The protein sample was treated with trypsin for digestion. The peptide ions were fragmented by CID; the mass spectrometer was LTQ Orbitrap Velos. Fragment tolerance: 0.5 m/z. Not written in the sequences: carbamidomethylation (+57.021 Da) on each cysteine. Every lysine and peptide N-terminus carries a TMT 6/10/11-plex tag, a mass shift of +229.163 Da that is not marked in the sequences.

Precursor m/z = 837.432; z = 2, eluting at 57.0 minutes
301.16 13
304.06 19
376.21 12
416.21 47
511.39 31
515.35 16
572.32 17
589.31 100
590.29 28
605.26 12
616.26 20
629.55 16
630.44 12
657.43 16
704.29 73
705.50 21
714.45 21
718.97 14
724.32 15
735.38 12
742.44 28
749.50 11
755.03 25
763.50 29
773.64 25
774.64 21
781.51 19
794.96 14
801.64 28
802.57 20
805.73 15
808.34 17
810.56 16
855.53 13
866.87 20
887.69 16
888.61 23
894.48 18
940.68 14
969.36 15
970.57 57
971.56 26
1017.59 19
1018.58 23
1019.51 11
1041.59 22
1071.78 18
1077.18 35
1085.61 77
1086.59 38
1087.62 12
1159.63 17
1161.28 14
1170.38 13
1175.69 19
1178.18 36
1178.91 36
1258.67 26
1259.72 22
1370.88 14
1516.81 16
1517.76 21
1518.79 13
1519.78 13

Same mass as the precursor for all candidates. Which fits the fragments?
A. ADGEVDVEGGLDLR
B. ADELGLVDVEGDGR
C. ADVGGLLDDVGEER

Option C, ADVGGLLDDVGEER. Matched fragment ions of the b and y series: 5 for A, 4 for B and 15 for C.

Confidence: confident
Matched peaks: 589.31: y5; 1085.61: b9; 704.29: y6; 970.57: b8; 416.21: b2; 1086.59: b9 isotope; 742.44: b6; 590.29: y5 isotope; 971.56: b8 isotope; 1258.67: y12; 1259.72: y12 isotope; 714.45: a6; 304.06: y2; 1159.63: y11; 572.32: b4; 515.35: b3; 301.16: b1; 855.53: b7